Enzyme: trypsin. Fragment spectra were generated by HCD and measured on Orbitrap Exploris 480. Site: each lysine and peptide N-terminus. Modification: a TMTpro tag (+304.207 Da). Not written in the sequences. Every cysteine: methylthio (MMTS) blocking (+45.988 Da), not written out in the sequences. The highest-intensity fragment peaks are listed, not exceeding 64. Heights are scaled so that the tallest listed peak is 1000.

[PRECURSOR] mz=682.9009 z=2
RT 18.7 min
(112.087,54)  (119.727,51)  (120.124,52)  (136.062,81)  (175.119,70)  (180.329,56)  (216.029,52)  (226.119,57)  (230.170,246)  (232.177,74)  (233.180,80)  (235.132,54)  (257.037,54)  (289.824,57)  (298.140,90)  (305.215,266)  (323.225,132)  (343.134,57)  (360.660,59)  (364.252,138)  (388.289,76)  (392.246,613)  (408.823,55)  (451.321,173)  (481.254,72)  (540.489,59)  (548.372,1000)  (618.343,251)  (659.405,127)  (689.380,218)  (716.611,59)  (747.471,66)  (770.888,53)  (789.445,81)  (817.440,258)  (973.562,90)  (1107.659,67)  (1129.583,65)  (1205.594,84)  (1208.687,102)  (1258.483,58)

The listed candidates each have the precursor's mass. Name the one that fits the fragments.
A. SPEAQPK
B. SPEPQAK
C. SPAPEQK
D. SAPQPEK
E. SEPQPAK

A

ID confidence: fairly confident
Annotated peaks:
- 226.119: internal-QP
- 298.140: internal-PEA
- 305.215: whole tag
- 364.252: a1
- 392.246: b1
- 451.321: y1
- 548.372: y2
- 618.343: b3
- 659.405: y3-NH3
- 689.380: b4
- 747.471: y4
- 789.445: a5
- 817.440: b5
- 973.562: y6